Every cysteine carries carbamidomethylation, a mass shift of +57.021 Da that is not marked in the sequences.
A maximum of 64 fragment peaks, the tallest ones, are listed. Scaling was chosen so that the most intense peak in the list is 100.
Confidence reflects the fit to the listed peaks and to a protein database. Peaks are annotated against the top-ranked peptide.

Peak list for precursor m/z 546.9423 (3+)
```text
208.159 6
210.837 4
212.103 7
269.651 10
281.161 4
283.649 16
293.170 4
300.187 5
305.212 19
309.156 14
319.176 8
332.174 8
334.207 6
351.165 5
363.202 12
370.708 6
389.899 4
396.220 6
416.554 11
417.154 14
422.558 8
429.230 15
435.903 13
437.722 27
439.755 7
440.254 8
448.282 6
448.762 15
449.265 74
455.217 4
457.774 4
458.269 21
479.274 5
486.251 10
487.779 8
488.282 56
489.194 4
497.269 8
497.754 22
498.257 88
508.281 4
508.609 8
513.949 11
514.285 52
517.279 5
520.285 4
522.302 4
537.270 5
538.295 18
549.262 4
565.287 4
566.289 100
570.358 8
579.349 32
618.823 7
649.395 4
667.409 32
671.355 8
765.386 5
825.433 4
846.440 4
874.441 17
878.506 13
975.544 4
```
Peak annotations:
208.159,y2 +GK[+4.0251]
305.212,y3 +P
765.386,y7
537.270,y10++ +PPN
300.187,b2 +R[+6.0201]H
429.230,b3 +E
566.289,b4 +H
283.649,b4++
332.174,b5++ +P
874.441,b7 +PN
437.722,b7++
486.251,b8++ +P
570.358,y6-H3PO4
667.409,y7-H3PO4
334.207,y7-H3PO4++
878.506,y9-H3PO4
439.755,y9-H3PO4++
488.282,y10-H3PO4++
549.262,b4-NH3
618.823,b11-H3PO4++
538.295,a4
846.440,a7
514.285,p-H3PO4+++
212.103,int(PN)
309.156,int(PPN)
440.254,y9-H3PO4++ iso1
Best match: R[+6.0201]HEHPPNPPVS[+79.9663]PGK[+4.0251]
Match confidence: near certain
Elemental formula: C62[13C]6H102[2H]4N23O22P
Calculated monoisotopic mass: 1637.8073 Da
Precursor error: -1.3 ppm
Intensity explained: 51%
Backbone bonds with an ion: 8 of 13
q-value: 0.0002
Protein match: Activating transcription factor 7-interacting protein 1 (ATF7IP, Q6VMQ6)
Precursor neutral mass: 1637.805 Da
Order not shown by the fragments: R1-H2, P6-N7, P9-S11, G13-K14

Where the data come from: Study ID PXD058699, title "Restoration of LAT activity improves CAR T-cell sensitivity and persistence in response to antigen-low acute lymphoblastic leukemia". The sample was taken from Homo sapiens. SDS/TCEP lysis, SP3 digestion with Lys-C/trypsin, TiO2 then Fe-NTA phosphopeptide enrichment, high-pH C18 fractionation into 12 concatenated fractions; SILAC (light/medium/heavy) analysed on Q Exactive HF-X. The sample: strain: Jurkat (CD22BBz CAR clone) co-incubated with NALM6; material: cells; time: 15 min co-incubation; extract: phosphopeptides (TiO2 and Fe-NTA enrichment); fraction: high pH fraction 5. The sample was digested using trypsin. Spectra were recorded on Q Exactive HF-X using HCD fragmentation.